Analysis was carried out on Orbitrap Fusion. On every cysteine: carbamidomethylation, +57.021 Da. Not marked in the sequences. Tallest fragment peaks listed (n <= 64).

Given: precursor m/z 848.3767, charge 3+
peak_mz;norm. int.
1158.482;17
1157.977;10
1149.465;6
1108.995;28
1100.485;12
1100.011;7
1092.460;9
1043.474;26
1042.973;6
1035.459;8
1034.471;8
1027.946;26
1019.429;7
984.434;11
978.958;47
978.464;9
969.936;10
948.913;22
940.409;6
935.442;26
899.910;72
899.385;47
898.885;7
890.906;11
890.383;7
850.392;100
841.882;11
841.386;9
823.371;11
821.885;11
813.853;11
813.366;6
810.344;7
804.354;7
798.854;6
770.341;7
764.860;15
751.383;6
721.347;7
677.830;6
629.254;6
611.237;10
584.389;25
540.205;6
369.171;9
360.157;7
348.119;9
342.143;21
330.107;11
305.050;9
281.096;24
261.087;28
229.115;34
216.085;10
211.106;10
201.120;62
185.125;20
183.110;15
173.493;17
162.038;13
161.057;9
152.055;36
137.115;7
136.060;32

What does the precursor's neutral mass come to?
From (m/z − 1.00728) × 3 we get 2542.108 Da.

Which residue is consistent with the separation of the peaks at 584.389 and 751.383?
A residue mass of 166.998, that of serine (S) with phosphorylation, matches the observed gap of 166.994.

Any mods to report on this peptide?
Yes, this peptide has phosphorylation on S19, a heavy SILAC label on R21, a heavy SILAC label on K22 and a heavy SILAC label on R23.

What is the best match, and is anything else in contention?
EVMESAVGNSSGSGQNEES[+79.9663]PR[+10.0083]K[+8.0142]R[+10.0083]
Reliability: 90%
Competing matches: EVMESAVGNSSGS[+79.9663]GQNEESPR[+10.0083]K[+8.0142]R[+10.0083] [5%]

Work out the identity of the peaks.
[(850.392, "y16-H3PO4++"), (201.120, "a2"), (978.958, "y19-H3PO4++"), (899.385, "y16++"), (229.115, "b2"), (1108.995, "y21-H3PO4++"), (261.087, "int. ME"), (1043.474, "y20-H3PO4++"), (935.442, "y18-H3PO4++"), (1027.946, "y19++"), (584.389, "y4"), (948.913, "y17++"), (342.143, "b3-H2O"), (185.125, "y1"), (1158.482, "y21++ isotope"), (764.860, "y14-H3PO4++"), (821.885, "y15-H3PO4++"), (330.107, "int. MES-H2O"), (984.434, "y18++"), (813.853, "y14++"), (1157.977, "y21++"), (211.106, "b2-H2O"), (348.119, "int. MES"), (1092.460, "y20++"), (890.383, "y16-H2O++"), (721.347, "y13-H3PO4++"), (770.341, "y13++"), (1019.429, "y19-NH3++"), (360.157, "b3"), (940.409, "y17-NH3++"), (629.254, "b6-H2O"), (677.830, "y12-H3PO4++"), (1149.465, "y21-NH3++"), (751.383, "y5")]

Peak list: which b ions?
b2 and b3.

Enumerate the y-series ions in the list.
y1, y4, y5, y13, y14, y16, y17, y18, y19, y20 and y21.